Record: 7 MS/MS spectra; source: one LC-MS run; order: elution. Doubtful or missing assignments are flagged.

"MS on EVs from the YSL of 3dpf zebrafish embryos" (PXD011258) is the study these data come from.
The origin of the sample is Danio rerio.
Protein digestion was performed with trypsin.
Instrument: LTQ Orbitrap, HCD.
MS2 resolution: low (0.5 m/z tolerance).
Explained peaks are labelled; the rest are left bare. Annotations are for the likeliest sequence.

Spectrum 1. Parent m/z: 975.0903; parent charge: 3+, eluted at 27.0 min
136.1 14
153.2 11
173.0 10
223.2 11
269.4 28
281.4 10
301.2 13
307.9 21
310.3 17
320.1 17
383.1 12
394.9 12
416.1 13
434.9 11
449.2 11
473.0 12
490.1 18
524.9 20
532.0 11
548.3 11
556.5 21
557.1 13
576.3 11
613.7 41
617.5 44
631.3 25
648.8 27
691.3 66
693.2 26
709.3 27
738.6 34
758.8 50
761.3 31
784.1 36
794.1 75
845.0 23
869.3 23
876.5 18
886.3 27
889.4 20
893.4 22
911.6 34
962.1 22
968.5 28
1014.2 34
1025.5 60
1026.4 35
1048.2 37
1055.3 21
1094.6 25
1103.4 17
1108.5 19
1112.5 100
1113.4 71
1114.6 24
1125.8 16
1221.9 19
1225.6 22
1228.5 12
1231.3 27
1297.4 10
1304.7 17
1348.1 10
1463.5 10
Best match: not identified

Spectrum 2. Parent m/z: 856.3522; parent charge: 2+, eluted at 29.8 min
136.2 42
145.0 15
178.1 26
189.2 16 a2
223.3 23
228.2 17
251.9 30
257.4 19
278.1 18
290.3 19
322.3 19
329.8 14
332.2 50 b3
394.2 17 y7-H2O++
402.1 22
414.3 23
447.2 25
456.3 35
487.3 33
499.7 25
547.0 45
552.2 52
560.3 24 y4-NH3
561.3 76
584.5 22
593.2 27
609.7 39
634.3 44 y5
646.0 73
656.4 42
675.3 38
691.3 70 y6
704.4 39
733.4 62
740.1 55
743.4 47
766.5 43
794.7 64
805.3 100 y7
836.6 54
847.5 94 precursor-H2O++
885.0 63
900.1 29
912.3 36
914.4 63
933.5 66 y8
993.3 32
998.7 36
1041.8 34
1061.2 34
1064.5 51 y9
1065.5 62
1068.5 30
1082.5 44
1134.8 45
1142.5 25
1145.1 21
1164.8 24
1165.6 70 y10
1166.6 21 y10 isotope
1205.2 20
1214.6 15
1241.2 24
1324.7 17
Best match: TDDNTTMQNGGEC(+57.02)LR [90%]
Formula: C64H106N22O29S2
Theoretical neutral mass: 1710.6937 Da
Protein: Importin-9 (ipo9, Q6PCR2)

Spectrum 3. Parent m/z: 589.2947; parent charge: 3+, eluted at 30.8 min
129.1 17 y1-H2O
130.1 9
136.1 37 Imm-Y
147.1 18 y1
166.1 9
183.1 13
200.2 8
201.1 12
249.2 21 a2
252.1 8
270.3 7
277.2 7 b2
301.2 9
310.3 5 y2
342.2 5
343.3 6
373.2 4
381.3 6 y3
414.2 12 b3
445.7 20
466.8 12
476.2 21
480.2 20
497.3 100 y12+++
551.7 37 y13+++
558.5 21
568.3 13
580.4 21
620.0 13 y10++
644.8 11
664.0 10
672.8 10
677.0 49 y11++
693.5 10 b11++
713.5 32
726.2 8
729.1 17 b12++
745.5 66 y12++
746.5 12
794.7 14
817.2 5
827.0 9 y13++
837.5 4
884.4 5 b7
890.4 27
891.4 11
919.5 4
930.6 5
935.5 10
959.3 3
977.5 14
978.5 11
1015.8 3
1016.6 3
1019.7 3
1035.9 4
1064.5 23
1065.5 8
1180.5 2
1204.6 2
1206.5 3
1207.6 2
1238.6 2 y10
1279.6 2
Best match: IYHNSIRPM(+15.99)EQAYK [98%]
Formula: C78H120N22O23S
Theoretical neutral mass: 1764.8617 Da
Protein: Sarcalumenin (srl, A0AUR2)

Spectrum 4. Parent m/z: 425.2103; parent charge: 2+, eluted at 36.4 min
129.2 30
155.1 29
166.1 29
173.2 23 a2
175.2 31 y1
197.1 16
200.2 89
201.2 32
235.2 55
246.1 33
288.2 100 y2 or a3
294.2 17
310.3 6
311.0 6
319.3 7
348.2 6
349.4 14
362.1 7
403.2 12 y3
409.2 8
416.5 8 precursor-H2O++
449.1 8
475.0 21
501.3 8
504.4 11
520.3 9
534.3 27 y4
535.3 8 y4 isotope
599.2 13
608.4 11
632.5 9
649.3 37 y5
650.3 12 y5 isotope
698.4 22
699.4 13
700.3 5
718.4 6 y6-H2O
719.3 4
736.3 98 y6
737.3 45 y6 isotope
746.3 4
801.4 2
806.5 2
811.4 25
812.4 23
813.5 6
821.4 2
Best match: ISDMDIR [99%]
Formula: C34H60N10O13S
Theoretical neutral mass: 848.4062 Da
Protein: Apolipoprotein B-100 (apoba, A0A8N7T7N7)

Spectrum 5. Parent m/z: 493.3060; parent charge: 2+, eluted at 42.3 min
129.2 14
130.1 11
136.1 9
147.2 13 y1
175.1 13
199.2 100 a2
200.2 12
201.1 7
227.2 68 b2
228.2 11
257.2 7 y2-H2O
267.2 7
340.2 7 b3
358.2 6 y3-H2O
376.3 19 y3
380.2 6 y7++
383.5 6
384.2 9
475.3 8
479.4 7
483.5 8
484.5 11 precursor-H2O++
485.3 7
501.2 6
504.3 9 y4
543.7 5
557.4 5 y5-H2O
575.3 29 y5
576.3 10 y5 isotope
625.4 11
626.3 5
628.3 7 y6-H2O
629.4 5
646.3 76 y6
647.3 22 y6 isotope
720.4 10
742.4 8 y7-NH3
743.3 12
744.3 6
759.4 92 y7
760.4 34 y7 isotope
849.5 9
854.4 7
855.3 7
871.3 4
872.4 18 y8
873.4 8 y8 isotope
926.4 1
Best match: LLIAAQTQK [99%]
Formula: C44H80N12O13
Theoretical neutral mass: 984.5968 Da
Protein: Erlin-2 (erlin2, A3QK16)

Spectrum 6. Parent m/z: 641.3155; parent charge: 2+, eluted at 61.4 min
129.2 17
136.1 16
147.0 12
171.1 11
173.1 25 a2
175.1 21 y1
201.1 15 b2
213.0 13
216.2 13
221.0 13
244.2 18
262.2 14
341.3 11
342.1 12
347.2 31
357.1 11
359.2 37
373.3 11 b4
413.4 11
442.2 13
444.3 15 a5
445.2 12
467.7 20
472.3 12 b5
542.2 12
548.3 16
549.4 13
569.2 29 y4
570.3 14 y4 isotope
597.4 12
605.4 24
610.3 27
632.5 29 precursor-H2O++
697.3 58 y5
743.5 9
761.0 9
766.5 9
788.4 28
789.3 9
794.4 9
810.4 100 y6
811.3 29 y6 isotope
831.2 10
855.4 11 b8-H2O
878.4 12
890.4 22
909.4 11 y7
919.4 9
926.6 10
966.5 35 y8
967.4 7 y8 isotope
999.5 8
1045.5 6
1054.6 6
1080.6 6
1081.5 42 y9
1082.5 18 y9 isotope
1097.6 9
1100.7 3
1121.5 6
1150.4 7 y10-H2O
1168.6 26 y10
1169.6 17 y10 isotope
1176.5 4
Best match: LSDGVIQC(+57.02)SFR [99%]
Formula: C54H88N16O18S
Theoretical neutral mass: 1280.6183 Da
Protein: Ferric-chelate reductase 1 (frrs1b, A0AC58IS14)

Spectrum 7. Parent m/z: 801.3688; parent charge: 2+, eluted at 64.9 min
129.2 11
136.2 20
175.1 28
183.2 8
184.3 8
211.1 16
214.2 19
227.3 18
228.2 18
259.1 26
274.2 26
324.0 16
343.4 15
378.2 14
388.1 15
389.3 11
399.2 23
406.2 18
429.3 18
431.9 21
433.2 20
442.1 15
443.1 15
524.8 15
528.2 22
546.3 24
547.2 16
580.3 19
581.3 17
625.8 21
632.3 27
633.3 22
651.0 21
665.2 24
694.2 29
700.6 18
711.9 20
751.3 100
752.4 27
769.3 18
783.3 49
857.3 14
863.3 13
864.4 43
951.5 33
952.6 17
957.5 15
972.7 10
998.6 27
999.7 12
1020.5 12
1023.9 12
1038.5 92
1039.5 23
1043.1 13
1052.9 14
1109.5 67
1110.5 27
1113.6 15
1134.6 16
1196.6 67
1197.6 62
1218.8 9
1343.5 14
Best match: no confident match